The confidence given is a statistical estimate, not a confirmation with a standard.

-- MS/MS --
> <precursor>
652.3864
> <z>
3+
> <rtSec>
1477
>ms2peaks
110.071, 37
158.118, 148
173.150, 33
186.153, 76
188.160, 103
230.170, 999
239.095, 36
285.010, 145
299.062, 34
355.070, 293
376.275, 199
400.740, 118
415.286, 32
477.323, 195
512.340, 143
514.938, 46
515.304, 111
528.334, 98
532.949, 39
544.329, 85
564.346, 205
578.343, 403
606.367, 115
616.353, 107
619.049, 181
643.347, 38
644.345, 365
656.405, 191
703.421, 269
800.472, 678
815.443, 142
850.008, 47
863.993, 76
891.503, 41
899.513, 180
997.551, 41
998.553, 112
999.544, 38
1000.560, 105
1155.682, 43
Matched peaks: y1+ (376.275) | y2+ (477.323) | y3+ (606.367) | y4+ (703.421) | y5+ (800.472) | y5++ (400.740) | y8++ (656.405) | b2+ (515.304) | b3+ (644.345) | b6+ (1155.682) | b6++ (578.343) | a3+ (616.353) | int GK(tmt) (415.286) | int PGK(tmt) (512.340) | intact tag (230.170)
Sequence: (tmt)-GK(succ)EPGK(tmt)PPETK(tmt) (90%)
PTMs: a TMT 6/10/11-plex tag on the N-terminus, succinylation on K2, a TMT 6/10/11-plex tag on K6 and a TMT 6/10/11-plex tag on K11 | Elemental formula: C79[13C]12H150N17[15N]3O26 | Precursor error: +1.5 ppm | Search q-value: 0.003 | Source protein: Triadin (Trdn, E9Q9K5) | Protein positions: 344-354 | Measured neutral mass: 1954.137 Da | Stretches of unproven order: G1-K2, P4-K6

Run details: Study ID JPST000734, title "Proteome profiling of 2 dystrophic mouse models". Species of origin: Mus musculus. Sample conditions: strain: C57BL/6 background; material: tibialis anterior muscle; health: mixed: healthy and Duchenne muscular dystrophy models; multiplexed genotypes: wild type, mdx, mdx52 (3 mice each); fraction: IEF fraction 69. Proteolysis was carried out with trypsin. Note that the data were acquired on Q Exactive with HCD fragmentation.